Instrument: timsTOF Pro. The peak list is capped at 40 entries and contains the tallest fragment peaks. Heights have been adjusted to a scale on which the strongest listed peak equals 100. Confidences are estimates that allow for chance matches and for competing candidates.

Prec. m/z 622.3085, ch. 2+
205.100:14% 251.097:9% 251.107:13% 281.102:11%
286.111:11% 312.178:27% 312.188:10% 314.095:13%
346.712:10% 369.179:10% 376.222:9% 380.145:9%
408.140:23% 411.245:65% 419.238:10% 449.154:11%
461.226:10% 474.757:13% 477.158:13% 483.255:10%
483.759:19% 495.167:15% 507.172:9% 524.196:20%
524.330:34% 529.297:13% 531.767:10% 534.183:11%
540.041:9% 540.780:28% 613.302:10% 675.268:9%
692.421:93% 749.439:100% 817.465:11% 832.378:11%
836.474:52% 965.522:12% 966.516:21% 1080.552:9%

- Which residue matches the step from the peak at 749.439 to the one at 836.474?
  Gap 87.035: serine (S), residue mass 87.032.

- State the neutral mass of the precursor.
  From (m/z − 1.00728) × 2 we get 1242.602 Da.

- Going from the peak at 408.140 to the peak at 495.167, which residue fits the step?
  With a residue mass of 87.032, serine (S) matches the gap of 87.027.

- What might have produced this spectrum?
  YDESGPAIVHR
Confidence: very strong, 99%

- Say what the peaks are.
  y7 749.439; y6 692.421; y3 411.245; y8 836.474; y4 524.330; y10++ 540.780; y2 312.178; b3 408.140; b4 495.167; b4-H2O 477.158; y9-NH3++ 474.757; a2 251.107; y9 965.522; b5-H2O 534.183; y6++ 346.712; precursor-H2O++ 613.302; y10-H2O++ 531.767; y9++ 483.255; a3 380.145; y10 1080.552

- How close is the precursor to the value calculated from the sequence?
  Theory gives m/z 622.3069; the error is then +2.5 ppm.

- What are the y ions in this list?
  y2, y3, y4, y6, y7, y8, y9 and y10.